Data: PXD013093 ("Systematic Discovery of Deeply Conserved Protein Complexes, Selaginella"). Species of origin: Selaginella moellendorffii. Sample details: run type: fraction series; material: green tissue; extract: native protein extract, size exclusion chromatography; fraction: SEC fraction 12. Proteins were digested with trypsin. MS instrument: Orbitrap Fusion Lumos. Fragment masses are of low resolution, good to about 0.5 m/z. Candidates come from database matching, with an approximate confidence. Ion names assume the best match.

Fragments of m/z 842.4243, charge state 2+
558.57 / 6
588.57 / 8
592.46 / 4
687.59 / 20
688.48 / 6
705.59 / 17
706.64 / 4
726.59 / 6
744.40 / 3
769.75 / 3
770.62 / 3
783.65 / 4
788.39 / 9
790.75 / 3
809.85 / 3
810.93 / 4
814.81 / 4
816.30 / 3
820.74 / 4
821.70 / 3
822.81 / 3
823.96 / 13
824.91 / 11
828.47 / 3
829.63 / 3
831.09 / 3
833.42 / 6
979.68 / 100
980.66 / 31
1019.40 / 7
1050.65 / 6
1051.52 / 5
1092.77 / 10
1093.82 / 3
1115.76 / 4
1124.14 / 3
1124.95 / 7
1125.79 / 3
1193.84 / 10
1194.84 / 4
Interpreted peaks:
y7: 783.65
y9: 979.68
y10: 1092.77
y11: 1193.84
b5: 592.46
b6: 705.59
y11-H2O²⁺: 588.57
b6-H2O: 687.59
b6-H2O isotope: 688.48
b6 isotope: 706.64
y9 isotope: 980.66
y10 isotope: 1093.82
y11 isotope: 1194.84
Peptide call: YLDVTIPVFM[+15.9949]GADAR
Chance of being right: 90%
PTMs: oxidation on M10
Monoisotopic mass: 1682.8338 Da
Precursor mass error: +0.2 ppm
Matched intensity: 63%
Backbone bonds with an ion: 4 of 14
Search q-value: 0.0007
Neutral mass: 1682.834 Da